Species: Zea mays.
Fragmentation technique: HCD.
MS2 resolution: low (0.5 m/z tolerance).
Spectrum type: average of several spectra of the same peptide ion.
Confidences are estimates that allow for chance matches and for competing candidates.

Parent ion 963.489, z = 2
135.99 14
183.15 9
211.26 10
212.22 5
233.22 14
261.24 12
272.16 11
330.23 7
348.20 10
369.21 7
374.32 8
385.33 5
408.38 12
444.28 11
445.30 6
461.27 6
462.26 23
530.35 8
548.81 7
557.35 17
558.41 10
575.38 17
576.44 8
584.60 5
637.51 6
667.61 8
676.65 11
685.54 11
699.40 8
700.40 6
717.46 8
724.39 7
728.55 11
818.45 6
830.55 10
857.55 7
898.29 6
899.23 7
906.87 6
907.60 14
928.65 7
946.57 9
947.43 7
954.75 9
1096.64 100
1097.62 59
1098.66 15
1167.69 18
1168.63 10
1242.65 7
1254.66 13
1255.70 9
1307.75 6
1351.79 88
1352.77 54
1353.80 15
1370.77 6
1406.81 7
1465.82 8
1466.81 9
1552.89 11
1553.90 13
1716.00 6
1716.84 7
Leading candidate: IPYSNPSAPAAENTQLPR
Reliability: near certain, 99%
Could also be: n/a
Modified residues: none; Theoretical neutral mass: 1924.9643 Da; Matched intensity: 68%
Ions assigned: a2 (183.15) | b2 (211.26) | y2 (272.16) | b3 (374.32) | y3 (385.33) | b4-NH3 (444.28) | b4 (461.27) | y10(2+) (548.81) | b5-H2O (557.35) | b5 (575.38) | b5 isotope (576.44) | y11(2+) (584.60) | y13-H2O(2+) (667.61) | y13(2+) (676.65) | y14-H2O(2+) (724.39) | y6 (728.55) | b8 (830.55) | y7 (857.55) | y8 (928.65) | p-H2O(2+) (954.75) | y10 (1096.64) | y10 isotope (1097.62) | y11 (1167.69) | y11 isotope (1168.63) | y12 (1254.66) | y12 isotope (1255.70) | y13 (1351.79) | y13 isotope (1352.77) | y14 (1465.82) | y14 isotope (1466.81) | y15 (1552.89) | y15 isotope (1553.90) | y16 (1716.00) | y16 isotope (1716.84)